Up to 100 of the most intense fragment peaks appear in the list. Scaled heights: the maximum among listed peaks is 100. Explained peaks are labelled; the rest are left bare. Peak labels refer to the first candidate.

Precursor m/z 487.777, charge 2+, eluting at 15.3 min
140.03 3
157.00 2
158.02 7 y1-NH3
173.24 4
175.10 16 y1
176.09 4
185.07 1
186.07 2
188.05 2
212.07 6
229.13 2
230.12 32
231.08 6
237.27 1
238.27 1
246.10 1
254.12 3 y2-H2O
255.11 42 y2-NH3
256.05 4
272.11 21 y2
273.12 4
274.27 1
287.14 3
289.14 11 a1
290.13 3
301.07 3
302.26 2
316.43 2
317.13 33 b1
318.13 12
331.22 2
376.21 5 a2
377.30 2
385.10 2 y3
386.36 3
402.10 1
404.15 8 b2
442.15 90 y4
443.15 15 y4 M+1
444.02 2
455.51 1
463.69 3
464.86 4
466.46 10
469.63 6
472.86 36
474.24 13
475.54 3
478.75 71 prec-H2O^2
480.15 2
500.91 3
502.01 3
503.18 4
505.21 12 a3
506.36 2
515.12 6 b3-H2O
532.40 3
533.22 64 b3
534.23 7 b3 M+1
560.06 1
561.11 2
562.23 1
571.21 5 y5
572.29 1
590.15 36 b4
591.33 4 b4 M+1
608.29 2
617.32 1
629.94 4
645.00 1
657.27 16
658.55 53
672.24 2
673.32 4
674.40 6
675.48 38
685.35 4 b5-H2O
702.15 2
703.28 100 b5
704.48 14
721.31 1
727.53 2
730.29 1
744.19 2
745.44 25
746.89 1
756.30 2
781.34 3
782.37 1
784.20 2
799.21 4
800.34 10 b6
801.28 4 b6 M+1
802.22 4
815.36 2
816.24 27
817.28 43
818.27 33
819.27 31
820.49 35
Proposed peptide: [TMT6plex]-SSEGIPR
Match confidence: 99%
Modified residues: a TMT 6/10/11-plex tag on the N-terminus; Monoisotopic mass: 973.5395 Da; Matched intensity: 50%; From protein: Breast carcinoma-amplified sequence 1 homolog (Bcas1, Q80YN3)

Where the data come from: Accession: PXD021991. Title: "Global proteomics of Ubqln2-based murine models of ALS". The study's record names Homo sapiens and Mus musculus. Recorded for this sample: material: hippocampus; tmt channels: Ubqln2 knockout and wild type littermates mixed; method: TMT10-plex SPS-MS3, Orbitrap Fusion; fraction: 7. The proteins underwent trypsin digestion. Precursor fragmentation: CID. Expect fragment mass errors of up to 0.5 m/z.